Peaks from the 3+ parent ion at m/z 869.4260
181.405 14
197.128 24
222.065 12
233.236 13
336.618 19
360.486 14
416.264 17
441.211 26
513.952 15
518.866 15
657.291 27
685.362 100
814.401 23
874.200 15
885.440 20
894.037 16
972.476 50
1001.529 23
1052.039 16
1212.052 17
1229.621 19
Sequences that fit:
1) YGFGEAPVIDLNTSGLSAEPGDLQR: probable, 90%
Chemical formula: C114H176N30O40
Bond coverage: 6 of 24
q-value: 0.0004
Taxon: Chlorobaculum tepidum
Stretches of unproven order: Y1-T13, S14-L16, P20-D22, L23-R25
Assignments: 685.36 -> y6, 972.48 -> y9, 197.13 -> int(PV), 814.40 -> y7, 885.44 -> y8, 1229.62 -> y12, 416.26 -> y3

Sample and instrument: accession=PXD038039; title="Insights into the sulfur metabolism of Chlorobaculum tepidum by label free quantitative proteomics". The sample comes from Chlorobaculum tepidum TLS. Conditions of this sample: material: whole cell lysate; time: 40 hours post incubation. Enzymatic digestion was performed using trypsin. The spectra were recorded with HCD fragmentation.